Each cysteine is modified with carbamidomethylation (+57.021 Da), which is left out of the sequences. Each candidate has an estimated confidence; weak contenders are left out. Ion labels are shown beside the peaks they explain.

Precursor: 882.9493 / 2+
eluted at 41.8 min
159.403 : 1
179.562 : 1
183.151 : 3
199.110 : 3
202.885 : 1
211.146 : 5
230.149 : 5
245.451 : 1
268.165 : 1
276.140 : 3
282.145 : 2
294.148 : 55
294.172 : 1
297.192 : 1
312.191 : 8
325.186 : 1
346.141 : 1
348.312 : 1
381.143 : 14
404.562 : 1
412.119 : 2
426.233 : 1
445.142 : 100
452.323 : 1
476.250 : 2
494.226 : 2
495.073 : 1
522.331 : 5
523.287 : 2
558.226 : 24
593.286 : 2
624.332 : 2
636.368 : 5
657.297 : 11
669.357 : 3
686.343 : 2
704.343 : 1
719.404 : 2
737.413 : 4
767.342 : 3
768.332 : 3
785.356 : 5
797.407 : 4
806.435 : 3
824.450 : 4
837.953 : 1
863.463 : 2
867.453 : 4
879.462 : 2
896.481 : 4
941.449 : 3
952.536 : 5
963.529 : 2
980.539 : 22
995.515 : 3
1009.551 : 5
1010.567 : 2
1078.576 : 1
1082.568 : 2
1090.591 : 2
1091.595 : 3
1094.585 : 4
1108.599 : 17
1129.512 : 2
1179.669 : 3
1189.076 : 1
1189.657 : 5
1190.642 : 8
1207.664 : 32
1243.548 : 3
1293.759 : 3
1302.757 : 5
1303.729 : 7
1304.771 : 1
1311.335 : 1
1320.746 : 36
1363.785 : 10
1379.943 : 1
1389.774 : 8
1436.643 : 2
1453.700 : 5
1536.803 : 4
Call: no reliable match

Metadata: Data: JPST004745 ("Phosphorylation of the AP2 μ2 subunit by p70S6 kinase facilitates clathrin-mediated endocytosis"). The analysed material came from Rattus rattus. The sample: treatment: p70S6 kinase inhibitor. Enzyme: trypsin. Spectra were recorded on LTQ Orbitrap Elite using HCD fragmentation.